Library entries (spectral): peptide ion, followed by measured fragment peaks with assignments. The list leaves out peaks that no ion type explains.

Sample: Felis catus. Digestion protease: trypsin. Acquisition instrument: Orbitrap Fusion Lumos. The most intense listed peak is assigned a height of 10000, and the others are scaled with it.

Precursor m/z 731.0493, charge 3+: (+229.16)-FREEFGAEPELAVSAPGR
120.080=911 <imm. F>
175.119=1848 <y1+>
227.103=2970 <int EP>
230.170=4690 <tag ion>
312.167=4031 <y3-NH3+>
329.193=1411 <y3+>
396.218=2308 <b4++>
400.231=1006 <y4+>
487.263=5687 <y5+>
498.261=2305 <b6++>
498.777=1073 <y10++>
533.782=1518 <b7++>
586.331=4239 <y6+>
598.303=7142 <b8++>
646.828=3763 <b9++>
657.368=5090 <y7+>
711.350=10000 <b10++>
725.049=1534 <prec-H2O+++>
767.890=4111 <b11++>
770.452=5361 <y8+>
803.411=4287 <b12++>
899.492=1913 <y9+>
978.491=1433 <b6-NH3+>
995.515=1472 <b6+>
996.547=6950 <y10+>
1125.600=1164 <y11+>
1167.597=2003 <a8+>
1195.596=5368 <b8+>
1421.691=1717 <b10+>
Probability: 99%

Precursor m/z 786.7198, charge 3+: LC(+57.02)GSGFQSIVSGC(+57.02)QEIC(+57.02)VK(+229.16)
101.071=378 <imm. Q>
120.080=477 <imm. F>
133.043=1180 <imm. C(cam)>
218.059=455 <int C(+57.02)G>
230.170=1205 <tag ion>
258.108=726 <int QE>
274.121=703 <b2+>
289.096=955 <int C(+57.02)Q>
305.091=626 <int C(+57.02)GS>
318.191=316 <y3++>
346.118=279 <int GC(+57.02)Q>
376.275=5811 <y1+>
420.187=249 <int SGFQ>
433.150=297 <int SGC(+57.02)Q>
475.161=259 <int GC(+57.02)QE>
475.196=232 <b5+>
475.343=3472 <y2+>
494.277=255 <y6-H2O++>
594.269=382 <a6+>
622.267=282 <b6+>
635.374=10000 <y3+>
748.457=3501 <y4+>
750.321=390 <b7+>
809.361=233 <a8+>
819.345=787 <b8-H2O+>
837.354=828 <b8+>
877.498=1510 <y5+>
932.428=460 <b9-H2O+>
950.438=378 <b9+>
988.534=412 <y6-NH3+>
1005.557=551 <y6+>
1049.505=291 <b10+>
1165.583=270 <y7+>
1222.610=254 <y8+>
1309.640=434 <y9+>
Probability: 99%